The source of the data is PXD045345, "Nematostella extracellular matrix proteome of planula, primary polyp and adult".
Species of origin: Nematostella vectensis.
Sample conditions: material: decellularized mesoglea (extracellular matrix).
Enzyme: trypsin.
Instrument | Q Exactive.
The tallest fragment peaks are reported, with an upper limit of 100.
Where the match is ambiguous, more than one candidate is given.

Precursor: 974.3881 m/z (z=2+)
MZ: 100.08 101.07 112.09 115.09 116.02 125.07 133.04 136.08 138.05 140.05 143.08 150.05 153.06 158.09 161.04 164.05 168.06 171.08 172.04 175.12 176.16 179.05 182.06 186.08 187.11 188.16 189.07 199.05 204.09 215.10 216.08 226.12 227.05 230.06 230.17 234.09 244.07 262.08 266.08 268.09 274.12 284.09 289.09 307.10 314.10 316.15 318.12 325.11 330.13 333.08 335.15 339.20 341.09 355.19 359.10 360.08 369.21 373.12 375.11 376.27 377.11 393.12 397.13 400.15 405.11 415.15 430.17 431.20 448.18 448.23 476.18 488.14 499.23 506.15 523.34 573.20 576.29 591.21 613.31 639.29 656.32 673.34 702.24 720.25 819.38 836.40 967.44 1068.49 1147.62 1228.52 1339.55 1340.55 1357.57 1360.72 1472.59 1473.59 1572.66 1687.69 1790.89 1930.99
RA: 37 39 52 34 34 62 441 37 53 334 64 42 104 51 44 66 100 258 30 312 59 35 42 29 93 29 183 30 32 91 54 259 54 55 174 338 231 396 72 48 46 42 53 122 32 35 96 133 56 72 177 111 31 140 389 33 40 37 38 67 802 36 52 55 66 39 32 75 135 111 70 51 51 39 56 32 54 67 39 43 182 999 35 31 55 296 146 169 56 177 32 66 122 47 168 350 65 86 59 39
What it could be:
1. C[Carbamidomethyl]TDVDEC[Carbamidomethyl]TMYPQLC[Carbamidomethyl]R, very strong
Mods: carbamidomethylation on C1, carbamidomethylation on C7 and carbamidomethylation on C14 | Calculated monoisotopic mass: 1946.7631 Da | Precursor error: -0.7 ppm | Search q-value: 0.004 | Protein: Uncharacterized protein (NEMVEDRAFT_v1g224395, A7TA59) | Position in protein: 15-29 | Taxon: Nematostella vectensis | Observed mass: 1946.762 Da
Matched peaks: 101.07 Q immonium, 112.09 R-NH3 immonium, 133.04 a_1+, 136.08 Y immonium, 158.09 y_1-NH3+, 175.12 y_1+, 187.11 int(DV-CO), 215.10 int(DV), 226.12 int(PQ), 234.09 a_2+, 244.07 b_2-H2O+, 262.08 b_2+, 274.12 int(LC[Carbamidomethyl]), 316.15 int(TDV), 318.12 y_2-NH3+, 330.13 int(DVD), 335.15 y_2+, 339.20 int(PQL), 359.10 b_3-H2O+, 375.11 int(C[Carbamidomethyl]TM-H2O), 377.11 b_3+, 393.12 int(C[Carbamidomethyl]TM), 405.11 int(DEC[Carbamidomethyl]), 431.20 y_3-NH3+, 448.18 a_4+, 448.23 y_3+, 476.18 b_4+, 499.23 int(PQLC[Carbamidomethyl]), 506.15 int(DEC[Carbamidomethyl]T), 573.20 b_5-H2O+, 576.29 y_4+, 591.21 b_5+, 656.32 y_5-NH3+, 673.34 y_5+, 702.24 b_6-H2O+, 720.25 b_6+, 819.38 y_6-NH3+, 836.40 y_6+, 967.44 y_7+, 1068.49 y_8+, 1228.52 y_9+, 1339.55 y_10-H2O+, 1357.57 y_10+, 1472.59 y_11+